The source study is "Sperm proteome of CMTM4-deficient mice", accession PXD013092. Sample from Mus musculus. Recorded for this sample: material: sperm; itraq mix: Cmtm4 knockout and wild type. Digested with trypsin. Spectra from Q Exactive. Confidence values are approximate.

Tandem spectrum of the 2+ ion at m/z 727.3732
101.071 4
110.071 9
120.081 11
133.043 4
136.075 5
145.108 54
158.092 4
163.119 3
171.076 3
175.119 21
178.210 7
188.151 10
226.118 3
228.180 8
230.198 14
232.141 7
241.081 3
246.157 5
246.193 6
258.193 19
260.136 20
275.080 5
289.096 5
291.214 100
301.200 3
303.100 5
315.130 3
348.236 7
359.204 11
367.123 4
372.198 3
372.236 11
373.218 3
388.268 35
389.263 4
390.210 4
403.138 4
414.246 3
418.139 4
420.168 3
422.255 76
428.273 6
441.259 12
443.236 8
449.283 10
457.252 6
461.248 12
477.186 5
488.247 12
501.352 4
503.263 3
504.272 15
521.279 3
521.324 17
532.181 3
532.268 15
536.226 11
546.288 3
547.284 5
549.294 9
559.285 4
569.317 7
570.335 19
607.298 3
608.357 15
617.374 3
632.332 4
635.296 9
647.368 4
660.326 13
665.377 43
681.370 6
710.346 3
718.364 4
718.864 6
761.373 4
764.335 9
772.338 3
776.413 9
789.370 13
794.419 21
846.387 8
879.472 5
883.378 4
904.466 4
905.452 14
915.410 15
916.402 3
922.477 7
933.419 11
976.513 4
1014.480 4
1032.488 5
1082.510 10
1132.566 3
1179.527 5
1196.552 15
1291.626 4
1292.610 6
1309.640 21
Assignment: (itraq4)-LNC(cam)QEGSVMK(itraq4) 99%
Formula: C54[13C]6H104N16[15N]2O19S2
Error: +0.7 ppm
Matched intensity: 58%
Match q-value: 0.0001
Protein: Ly6/PLAUR domain containing 10 (Lypd10, Q810N3)
Residues: 24-33
Species: Mus musculus
Specificity: one end was not made by the enzyme
Order taken from the database: none
Peak annotations:
101.071 immonium Q
133.043 immonium C(cam)
145.108 cleaved tag
230.198 a1
258.193 b1
275.080 NC(cam) internal
289.096 C(cam)Q internal
291.214 y1
315.130 QEG internal
372.236 b2
403.138 NC(cam)Q internal
418.139 C(cam)QE internal
422.255 y2
504.272 a3
521.324 y3
532.181 NC(cam)QE internal
532.268 b3
608.357 y4
632.332 a4
647.368 y5-H2O
660.326 b4
665.377 y5
718.364 p-H2O++
718.864 p-NH3++
761.373 a5
772.338 b5-NH3
776.413 y6-H2O
789.370 b5
794.419 y6
846.387 b6
904.466 y7-H2O
905.452 y7-NH3
915.410 b7-H2O
916.402 b7-NH3
922.477 y7
933.419 b7
1014.480 b8-H2O
1032.488 b8
1082.510 y8
1179.527 y9-NH3
1196.552 y9